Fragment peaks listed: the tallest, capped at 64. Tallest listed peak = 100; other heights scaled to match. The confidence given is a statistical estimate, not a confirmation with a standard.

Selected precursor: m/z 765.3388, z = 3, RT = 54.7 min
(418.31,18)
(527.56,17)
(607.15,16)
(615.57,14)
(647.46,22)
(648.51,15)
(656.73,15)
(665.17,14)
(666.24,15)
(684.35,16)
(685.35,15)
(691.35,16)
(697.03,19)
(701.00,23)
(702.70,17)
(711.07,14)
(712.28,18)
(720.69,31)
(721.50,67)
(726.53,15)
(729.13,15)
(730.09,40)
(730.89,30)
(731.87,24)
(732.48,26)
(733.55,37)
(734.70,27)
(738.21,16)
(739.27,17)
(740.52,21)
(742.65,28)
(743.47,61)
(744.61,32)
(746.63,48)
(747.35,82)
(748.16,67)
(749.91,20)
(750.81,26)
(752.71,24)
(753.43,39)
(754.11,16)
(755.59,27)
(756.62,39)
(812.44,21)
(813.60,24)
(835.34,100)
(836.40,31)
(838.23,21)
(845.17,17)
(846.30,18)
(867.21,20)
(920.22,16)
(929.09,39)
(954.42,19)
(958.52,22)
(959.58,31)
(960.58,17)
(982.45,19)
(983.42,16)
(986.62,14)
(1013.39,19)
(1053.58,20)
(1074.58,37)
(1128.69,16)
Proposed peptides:
  LHPADEQYVN(+0.98)GSFPDDADFR [80%]
Neutral mass: 2292.995 Da
Marked peaks: y7^2 (418.31) | b12^2 (656.73) | b13^2 (730.09) | y6 (738.21) | y13^2 (752.71) | y7 (835.34) | b8 (954.42) | y8 (982.45) | b9 (1053.58)

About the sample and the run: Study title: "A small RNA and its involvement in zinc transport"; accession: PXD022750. The sample derives from Haloferax volcanii. Conditions of this sample: strain: H66; genotype: wild type; material: cells; extract: cytosolic fraction; medium: Hv-Ca medium with uracil; time: exponential phase (OD650 0.6-0.74). The peptides come from proteins digested with trypsin. Spectra were acquired by CID fragmentation; the instrument was LTQ Orbitrap Velos. Expect fragment mass errors of up to 0.5 m/z.